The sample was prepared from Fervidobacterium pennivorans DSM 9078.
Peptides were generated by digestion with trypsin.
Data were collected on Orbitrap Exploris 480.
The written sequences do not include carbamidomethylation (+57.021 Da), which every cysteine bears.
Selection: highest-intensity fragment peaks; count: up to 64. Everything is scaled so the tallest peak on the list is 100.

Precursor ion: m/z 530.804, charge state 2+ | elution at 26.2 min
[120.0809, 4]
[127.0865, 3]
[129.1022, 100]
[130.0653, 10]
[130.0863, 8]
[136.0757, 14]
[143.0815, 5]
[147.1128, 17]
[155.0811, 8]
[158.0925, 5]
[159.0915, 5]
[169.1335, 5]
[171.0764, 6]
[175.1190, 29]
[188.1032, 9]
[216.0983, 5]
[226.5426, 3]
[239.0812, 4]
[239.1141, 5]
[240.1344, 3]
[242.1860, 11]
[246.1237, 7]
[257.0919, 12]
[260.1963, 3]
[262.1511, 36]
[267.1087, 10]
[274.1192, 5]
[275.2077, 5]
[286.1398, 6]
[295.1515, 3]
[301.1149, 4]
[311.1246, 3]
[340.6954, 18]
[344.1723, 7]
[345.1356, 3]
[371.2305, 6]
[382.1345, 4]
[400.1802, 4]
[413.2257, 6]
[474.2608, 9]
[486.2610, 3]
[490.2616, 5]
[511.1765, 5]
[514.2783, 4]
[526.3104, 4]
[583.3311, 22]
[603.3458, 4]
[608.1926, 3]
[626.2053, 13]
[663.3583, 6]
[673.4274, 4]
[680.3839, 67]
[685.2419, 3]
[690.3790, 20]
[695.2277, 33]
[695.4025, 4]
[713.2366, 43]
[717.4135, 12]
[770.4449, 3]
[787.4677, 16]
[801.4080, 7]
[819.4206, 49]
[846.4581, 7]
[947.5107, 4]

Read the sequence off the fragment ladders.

For precursor m/z 530.804 and charge 2+: neutral mass 1059.593 Da.

y ladder as read from the C-terminus, with water plus a proton (19.018) as the base:
y1 175.1190: +156.1012 = R
y2 262.1511: +87.0321 = S
y4 490.2616: +228.1105 = a mass that would fit D + L/I, or E + V, or M + P
y5 603.3458: +113.0842 = L/I
y6 690.3790: +87.0332 = S
y7 819.4206: +129.0416 = E
y8 947.5107: +128.0901 = K
From: last y ion; to: whole peptide (MH+); difference: 113.09 = L/I

In the b series, reading runs from the N-terminus and begins at a proton (1.007):
b2 242.1860: +241.1787 = a mass that would fit K + L/I
b3 371.2305: +129.0445 = E

Together the steps give LKESL[228.1105 Da]SR, with each open stretch written as its mass. Mass does not tell L from I, so L stands for either.

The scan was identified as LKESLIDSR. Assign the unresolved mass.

Gap 228.1105 -> ID (228.111)
Whole peptide: calculated 1059.592 Da, measured 1059.593.

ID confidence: 99%
Annotated peaks: y1-NH3 at 158.09; y1 at 175.12; b2 at 242.19; y2 at 262.15; b3 at 371.23; y8 2+ at 474.26; y4 at 490.26; y5 at 603.35; y6 at 690.38; y7-H2O at 801.41; y7 at 819.42; y8 at 947.51